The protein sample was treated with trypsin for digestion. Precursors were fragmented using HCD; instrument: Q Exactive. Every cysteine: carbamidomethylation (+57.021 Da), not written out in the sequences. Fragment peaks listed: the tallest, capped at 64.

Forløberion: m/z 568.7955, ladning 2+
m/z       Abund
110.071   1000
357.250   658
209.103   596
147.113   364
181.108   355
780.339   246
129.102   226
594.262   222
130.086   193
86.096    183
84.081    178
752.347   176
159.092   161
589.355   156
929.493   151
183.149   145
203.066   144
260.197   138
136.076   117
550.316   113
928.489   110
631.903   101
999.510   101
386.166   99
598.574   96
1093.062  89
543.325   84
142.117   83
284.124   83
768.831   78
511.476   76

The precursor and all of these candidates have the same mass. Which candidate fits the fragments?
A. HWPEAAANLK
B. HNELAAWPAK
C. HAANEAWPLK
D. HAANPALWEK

C

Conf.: secure, 99%
Assigned peaks: immonium K-NH3 = 84.081; immonium L/I = 86.096; immonium H = 110.071; y1-H2O = 129.102; y1-NH3 = 130.086; y1 = 147.113; immonium W = 159.092; a2 = 181.108; b2 = 209.103; y2 = 260.197; y3 = 357.250; int(AANE) = 386.166; y4 = 543.325; b6 = 594.262; a7 = 752.347; b7 = 780.339; y8 = 928.489; y9 = 999.510